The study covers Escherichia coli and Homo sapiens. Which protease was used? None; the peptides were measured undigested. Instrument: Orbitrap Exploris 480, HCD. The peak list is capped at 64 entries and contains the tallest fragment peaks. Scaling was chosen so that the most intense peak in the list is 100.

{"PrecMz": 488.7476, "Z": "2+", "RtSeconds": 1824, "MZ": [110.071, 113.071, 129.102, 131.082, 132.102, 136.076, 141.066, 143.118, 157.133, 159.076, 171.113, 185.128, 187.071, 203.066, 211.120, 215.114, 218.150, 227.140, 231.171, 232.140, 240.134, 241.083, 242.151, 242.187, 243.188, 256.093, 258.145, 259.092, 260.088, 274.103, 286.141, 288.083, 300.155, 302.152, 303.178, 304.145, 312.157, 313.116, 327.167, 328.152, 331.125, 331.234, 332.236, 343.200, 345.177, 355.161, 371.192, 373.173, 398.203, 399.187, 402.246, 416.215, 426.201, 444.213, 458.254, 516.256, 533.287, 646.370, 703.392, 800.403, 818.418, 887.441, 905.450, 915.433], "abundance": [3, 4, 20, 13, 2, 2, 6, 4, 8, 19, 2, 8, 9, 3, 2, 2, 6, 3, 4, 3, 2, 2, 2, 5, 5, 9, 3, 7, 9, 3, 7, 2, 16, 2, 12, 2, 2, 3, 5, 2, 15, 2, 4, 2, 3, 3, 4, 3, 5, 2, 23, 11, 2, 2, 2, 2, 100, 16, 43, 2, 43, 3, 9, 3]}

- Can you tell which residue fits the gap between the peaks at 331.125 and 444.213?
  Here the gap is 113.088, a match for leucine or isoleucine (L/I) with its residue mass of 113.084.

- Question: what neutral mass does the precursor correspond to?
  975.481 Da = 2 × (m/z − 1.00728).

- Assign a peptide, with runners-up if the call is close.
  ASDGIMVARG - near certain, 99%

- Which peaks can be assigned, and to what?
  533.287 (y5), 818.418 (y8), 703.392 (y7), 402.246 (y4), 159.076 (b2), 646.370 (y6), 331.125 (b4), 131.082 (a2), 303.178 (y3), 416.215 (a5), 905.450 (y9), 260.088 (int. SDG), 256.093 (b3-18), 286.141 (int. DGI), 141.066 (b2-18), 143.118 (int. GI-28), 887.441 (y9-18), 203.066 (int. SD), 313.116 (b4-18), 232.140 (y2), 373.173 (int. SDGI), 274.103 (b3), 516.256 (y5-17), 800.403 (y8-18), 171.113 (int. GI), 302.152 (int. GIM), 426.201 (b5-18), 444.213 (b5), 215.114 (y2-17), 458.254 (int. MVAR)